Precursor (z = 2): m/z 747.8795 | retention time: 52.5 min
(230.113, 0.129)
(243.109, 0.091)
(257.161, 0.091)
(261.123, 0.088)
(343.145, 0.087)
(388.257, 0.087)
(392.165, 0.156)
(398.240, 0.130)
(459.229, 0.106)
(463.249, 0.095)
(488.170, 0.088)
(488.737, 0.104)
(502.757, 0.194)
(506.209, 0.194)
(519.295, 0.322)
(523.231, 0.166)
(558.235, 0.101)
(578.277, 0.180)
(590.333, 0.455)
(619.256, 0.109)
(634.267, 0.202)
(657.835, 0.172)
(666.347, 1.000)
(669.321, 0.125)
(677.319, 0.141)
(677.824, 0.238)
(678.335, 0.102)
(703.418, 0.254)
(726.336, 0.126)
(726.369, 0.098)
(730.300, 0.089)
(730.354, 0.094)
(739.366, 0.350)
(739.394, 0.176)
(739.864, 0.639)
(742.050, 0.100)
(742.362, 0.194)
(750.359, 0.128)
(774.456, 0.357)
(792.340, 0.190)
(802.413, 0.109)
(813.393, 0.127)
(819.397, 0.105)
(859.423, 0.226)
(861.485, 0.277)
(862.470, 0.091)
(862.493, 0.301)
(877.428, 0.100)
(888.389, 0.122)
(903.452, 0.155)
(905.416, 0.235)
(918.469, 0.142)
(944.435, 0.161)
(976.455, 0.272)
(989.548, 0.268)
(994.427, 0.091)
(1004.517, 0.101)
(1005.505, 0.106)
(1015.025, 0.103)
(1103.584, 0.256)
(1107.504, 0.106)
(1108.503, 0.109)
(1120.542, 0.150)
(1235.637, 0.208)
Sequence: YPMNQSAIAMLQK
Est. probability: 99%
Elemental formula: C65H107N17O19S2 | Error: +4.9 ppm | Bonds covered: 10 of 12
Peaks accounted for:
mz,ion
243.11,b2-H2O
257.16,y2-H2O
261.12,b2
343.15,PMN internal
388.26,y3
392.17,b3
506.21,b4
519.30,y4
558.24,PMNQS internal
590.33,y5
634.27,b5
657.84,y12-NH3(2+)
666.35,y12(2+)
703.42,y6
739.37,prec-NH3(2+)
774.46,y7
792.34,b7
861.49,y8
862.49,y8 iso1
877.43,a8
888.39,b8-NH3
905.42,b8
976.46,b9
989.55,y9
1103.58,y10
1107.50,b10
1108.50,b10 iso1

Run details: The sample originates from Adineta vaga. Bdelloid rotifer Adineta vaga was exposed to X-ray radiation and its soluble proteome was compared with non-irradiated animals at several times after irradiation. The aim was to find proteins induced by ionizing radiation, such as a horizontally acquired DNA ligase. Sample conditions: material: whole animal soluble protein extract. Proteins were cut into peptides with trypsin. Mass spectrometer: timsTOF Pro.